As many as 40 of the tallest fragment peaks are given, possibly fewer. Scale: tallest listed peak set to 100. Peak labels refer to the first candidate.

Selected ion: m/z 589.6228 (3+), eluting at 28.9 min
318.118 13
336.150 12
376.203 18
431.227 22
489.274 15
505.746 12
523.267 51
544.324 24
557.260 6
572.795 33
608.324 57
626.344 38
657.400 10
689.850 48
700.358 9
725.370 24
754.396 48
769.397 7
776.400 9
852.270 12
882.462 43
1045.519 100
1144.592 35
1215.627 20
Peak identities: 376.203 [y3]; 489.274 [y4]; 626.344 [y5]; 754.396 [y6]; 882.462 [y7]; 1045.519 [y8]; 523.267 [y8^2]; 1144.592 [y9]; 572.795 [y9^2]; 1215.627 [y10]; 608.324 [y10^2]; 689.850 [y11^2]; 725.370 [y12^2]
Matches:
* SETAYAVYQQHLSNR - firm, 99%
Molecular formula: C76H115N23O26
Calculated monoisotopic mass: 1765.8384 Da
Share of listed intensity explained: 79%
Order not shown by the fragments: S1-T3, S13-R15

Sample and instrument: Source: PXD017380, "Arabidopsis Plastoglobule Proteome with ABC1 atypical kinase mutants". The sample was taken from Arabidopsis thaliana. Recorded for this sample: strain: Col-0; time: 2.5 weeks growth; medium: soil, 16 hour photoperiod. Digestion enzyme: trypsin. Acquisition was done on Q Exactive.